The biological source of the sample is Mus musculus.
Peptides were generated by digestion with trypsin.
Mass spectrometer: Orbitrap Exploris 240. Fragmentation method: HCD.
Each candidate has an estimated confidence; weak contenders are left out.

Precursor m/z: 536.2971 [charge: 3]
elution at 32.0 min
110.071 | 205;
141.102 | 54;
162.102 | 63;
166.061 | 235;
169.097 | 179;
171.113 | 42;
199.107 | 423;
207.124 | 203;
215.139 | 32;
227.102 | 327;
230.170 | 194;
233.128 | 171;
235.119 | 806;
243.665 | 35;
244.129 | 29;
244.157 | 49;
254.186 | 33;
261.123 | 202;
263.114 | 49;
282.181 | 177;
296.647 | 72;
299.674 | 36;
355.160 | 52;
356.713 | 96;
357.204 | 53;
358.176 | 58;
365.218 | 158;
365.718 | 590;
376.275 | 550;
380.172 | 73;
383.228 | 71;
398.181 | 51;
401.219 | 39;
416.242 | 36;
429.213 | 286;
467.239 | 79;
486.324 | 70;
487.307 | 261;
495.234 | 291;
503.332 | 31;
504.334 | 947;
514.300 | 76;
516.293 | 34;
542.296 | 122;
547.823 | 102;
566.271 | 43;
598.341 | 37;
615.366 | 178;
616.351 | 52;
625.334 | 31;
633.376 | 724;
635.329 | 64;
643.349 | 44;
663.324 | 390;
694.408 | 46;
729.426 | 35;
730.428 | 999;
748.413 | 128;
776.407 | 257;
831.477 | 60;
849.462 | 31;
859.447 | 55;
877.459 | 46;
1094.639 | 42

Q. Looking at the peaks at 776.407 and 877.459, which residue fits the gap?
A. With a residue mass of 101.048, threonine (T) matches the gap of 101.052.

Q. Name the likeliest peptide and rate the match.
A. PHPYPALTPEQK[TMT6plex] (confidence 98%)

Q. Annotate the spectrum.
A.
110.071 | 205 imm. H;
141.102 | 54 int(PA-CO);
162.102 | 63 unknown;
166.061 | 235 unknown;
169.097 | 179 int(PA);
171.113 | 42 int(TP-CO);
199.107 | 423 int(TP);
207.124 | 203 a2+;
215.139 | 32 int(LT);
227.102 | 327 int(PE);
230.170 | 194 intact tag;
233.128 | 171 int(PY-CO);
235.119 | 806 b2+;
243.665 | 35 unknown;
244.129 | 29 unknown;
244.157 | 49 y2-NH3++;
254.186 | 33 unknown;
261.123 | 202 int(PY);
263.114 | 49 unknown;
282.181 | 177 int(PAL);
296.647 | 72 b5++;
299.674 | 36 unknown;
355.160 | 52 int(PEQ);
356.713 | 96 y4-H2O++;
357.204 | 53 y4-NH3++;
358.176 | 58 int(PYP);
365.218 | 158 unknown;
365.718 | 590 y4++;
376.275 | 550 y1+;
380.172 | 73 unknown;
383.228 | 71 int(PALT);
398.181 | 51 int(HPY);
401.219 | 39 unknown;
416.242 | 36 y5++;
429.213 | 286 int(PYPA);
467.239 | 79 a4+;
486.324 | 70 y2-H2O+;
487.307 | 261 y2-NH3+;
495.234 | 291 b4+;
503.332 | 31 unknown;
504.334 | 947 y2+;
514.300 | 76 unknown;
516.293 | 34 unknown;
542.296 | 122 int(PYPAL);
547.823 | 102 y8-H2O++;
566.271 | 43 unknown;
598.341 | 37 unknown;
615.366 | 178 y3-H2O+;
616.351 | 52 y3-NH3+;
625.334 | 31 unknown;
633.376 | 724 y3+;
635.329 | 64 a6+;
643.349 | 44 unknown;
663.324 | 390 b6+;
694.408 | 46 unknown;
729.426 | 35 unknown;
730.428 | 999 y4+;
748.413 | 128 a7+;
776.407 | 257 b7+;
831.477 | 60 y5+;
849.462 | 31 a8+;
859.447 | 55 b8-H2O+;
877.459 | 46 b8+;
1094.639 | 42 y8-H2O+

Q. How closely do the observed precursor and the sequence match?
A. Computed m/z 536.2979, giving -1.4 ppm error.

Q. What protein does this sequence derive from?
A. Fructose-bisphosphate aldolase A (Aldoa, P05064), residues 2 to 13.